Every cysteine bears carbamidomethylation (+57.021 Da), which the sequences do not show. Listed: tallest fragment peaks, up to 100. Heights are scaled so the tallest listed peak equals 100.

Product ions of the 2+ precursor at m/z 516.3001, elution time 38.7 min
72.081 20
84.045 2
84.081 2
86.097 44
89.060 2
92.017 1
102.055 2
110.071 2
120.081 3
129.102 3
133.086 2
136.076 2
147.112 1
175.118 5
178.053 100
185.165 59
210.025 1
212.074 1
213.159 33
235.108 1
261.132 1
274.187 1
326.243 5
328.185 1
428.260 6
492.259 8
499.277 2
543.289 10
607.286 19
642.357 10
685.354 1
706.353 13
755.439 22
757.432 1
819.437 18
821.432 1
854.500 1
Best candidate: LVLVDAM[Oxidation]VR
Confidence: 99%
Not ruled out: n/a
PTMs: oxidation on M7; Cleavages seen: 6 of 8; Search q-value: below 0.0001; Protein match: Probable cytosol aminopeptidase (pepA, A0A9R0U7J2); Location: 350-358; Protein's organism: Amycolatopsis mediterranei; Order not fixed by the main ion series: L1-V2, A6-M7
Peak labels:
  72.081 imm V
  86.097 imm L/I
  175.118 y1
  185.165 a2
  213.159 b2
  274.187 y2
  326.243 b3
  328.185 internal LVD
  428.260 y4-CH4SO
  492.259 y4
  543.289 y5-CH4SO
  607.286 y5
  642.357 y6-CH4SO
  706.353 y6
  755.439 y7-CH4SO
  819.437 y7

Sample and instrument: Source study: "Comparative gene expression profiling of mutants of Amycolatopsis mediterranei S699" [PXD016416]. The biological source of the sample is Amycolatopsis mediterranei S699. Experimental condition: material: cells. Digestion of the proteins employed trypsin. Acquired on Q Exactive.